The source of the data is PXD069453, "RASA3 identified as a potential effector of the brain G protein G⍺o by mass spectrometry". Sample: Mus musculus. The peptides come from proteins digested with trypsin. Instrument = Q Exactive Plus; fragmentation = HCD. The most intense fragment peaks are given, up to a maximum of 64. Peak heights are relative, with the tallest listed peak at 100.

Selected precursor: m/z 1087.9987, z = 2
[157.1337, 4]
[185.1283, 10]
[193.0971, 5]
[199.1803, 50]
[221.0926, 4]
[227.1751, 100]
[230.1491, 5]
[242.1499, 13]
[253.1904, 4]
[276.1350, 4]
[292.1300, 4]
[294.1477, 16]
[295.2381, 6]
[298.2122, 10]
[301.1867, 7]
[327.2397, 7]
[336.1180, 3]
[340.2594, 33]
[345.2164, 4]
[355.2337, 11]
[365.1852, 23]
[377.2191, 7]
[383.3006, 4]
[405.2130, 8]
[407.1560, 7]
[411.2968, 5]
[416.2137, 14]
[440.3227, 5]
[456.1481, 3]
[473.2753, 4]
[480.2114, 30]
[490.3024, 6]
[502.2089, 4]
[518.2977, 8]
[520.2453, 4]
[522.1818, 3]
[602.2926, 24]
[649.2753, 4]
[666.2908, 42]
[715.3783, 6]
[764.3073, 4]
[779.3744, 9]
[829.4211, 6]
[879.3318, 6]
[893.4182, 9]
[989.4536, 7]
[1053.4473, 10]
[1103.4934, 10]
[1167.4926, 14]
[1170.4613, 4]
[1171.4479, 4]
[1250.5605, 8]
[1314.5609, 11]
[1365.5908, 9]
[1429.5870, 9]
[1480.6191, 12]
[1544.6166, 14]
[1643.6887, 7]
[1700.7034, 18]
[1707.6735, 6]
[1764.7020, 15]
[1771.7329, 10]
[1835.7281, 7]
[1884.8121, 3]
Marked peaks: 294.1477 = y2 +M[+15.9949]K, 365.1852 = y3 +A, 480.2114 = y4 +D, 666.2908 = y5 +W, 779.3744 = y6 +I, 893.4182 = y7 +N, 1053.4473 = y8 +C[+57.0215], 1167.4926 = y9 +N, 1314.5609 = y10 +F, 1429.5870 = y11 +D, 1544.6166 = y12 +D, 1707.6735 = y13 +Y, 1764.7020 = y14 +G, 1835.7281 = y15 +A, 227.1751 = b2 +LL, 340.2594 = b3 +L, 411.2968 = b4 +A, 230.1491 = y2-CH4SO, 276.1350 = y2-H2O, 301.1867 = y3-CH4SO, 416.2137 = y4-CH4SO, 602.2926 = y5-CH4SO, 715.3783 = y6-CH4SO, 829.4211 = y7-CH4SO, 989.4536 = y8-CH4SO, 1103.4934 = y9-CH4SO, 1250.5605 = y10-CH4SO, 1365.5908 = y11-CH4SO, 1480.6191 = y12-CH4SO, 1643.6887 = y13-CH4SO, 1700.7034 = y14-CH4SO, 1771.7329 = y15-CH4SO, 1884.8121 = y16-CH4SO, 199.1803 = a2, 383.3006 = a4, 157.1337 = internal LA-CO, 185.1283 = internal LA, 193.0971 = internal GY-CO, 221.0926 = internal GY, 242.1499 = internal LAG, 292.1300 = internal AGY, 298.2122 = internal LLA, 336.1180 = internal GYD, 355.2337 = internal LLAG, 405.2130 = internal LAGY, 407.1560 = internal AGYD, 502.2089 = internal NC[+57.0215]NI
First choice: LLLAGYDDFNC[+57.0215]NIWDAM[+15.9949]K (99%)
PTMs: carbamidomethylation on C11 and oxidation on M17
Matched intensity: 89%
Bonds covered: 15 of 17
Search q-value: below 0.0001
Source protein: Guanine nucleotide-binding protein G(I)/G(S)/G(T) subunit beta-2 (Gnb2, P62880)
Protein positions: 284-301
Protein's organism: Mus musculus
Observed mass: 2173.983 Da
Residues whose order the peaks leave open: M17-K18